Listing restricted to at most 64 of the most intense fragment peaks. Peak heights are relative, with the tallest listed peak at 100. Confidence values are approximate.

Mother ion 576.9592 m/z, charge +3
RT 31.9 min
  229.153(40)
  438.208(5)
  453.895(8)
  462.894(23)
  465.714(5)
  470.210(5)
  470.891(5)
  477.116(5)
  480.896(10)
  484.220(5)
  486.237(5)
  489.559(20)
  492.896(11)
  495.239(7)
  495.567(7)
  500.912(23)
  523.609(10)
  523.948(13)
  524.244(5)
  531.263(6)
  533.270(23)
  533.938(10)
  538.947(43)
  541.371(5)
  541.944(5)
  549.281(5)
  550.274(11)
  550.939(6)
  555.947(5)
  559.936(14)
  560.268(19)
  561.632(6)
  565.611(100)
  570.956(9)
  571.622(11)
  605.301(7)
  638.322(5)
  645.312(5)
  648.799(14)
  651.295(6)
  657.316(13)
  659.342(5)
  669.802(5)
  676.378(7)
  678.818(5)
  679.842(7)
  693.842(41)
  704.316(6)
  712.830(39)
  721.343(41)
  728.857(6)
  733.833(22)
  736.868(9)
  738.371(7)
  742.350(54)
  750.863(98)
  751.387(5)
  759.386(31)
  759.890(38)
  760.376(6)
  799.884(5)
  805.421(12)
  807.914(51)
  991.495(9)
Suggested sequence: NPSRPWWERYQPI (99%)
Mods: none | Error: +1.5 ppm | Explained intensity: 44% | Bonds covered: 7 of 12 | Order not fixed by the main ion series: S3-W6, Y10-Q11, P12-I13
Assignments: y2 (229.153), b4-NH3 (438.208), y12 3+ (538.947), parent-H2O 3+ (570.956), b9 2+ (605.301), y5-NH3 (659.342), y5 (676.378), b6-NH3 (721.343), b6 (738.371), b11-NH3 2+ (742.350), b11 2+ (750.863), y11 2+ (759.386), y11 2+ 13C (759.890), y6 (805.421), y12 2+ (807.914), y7 (991.495)

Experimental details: The biological material was derived from Mus musculus. Conditions of this sample: material: pancreas; extract: endogenous peptide extract. Which protease was used? None; the peptides were measured undigested. Data were collected on timsTOF HT.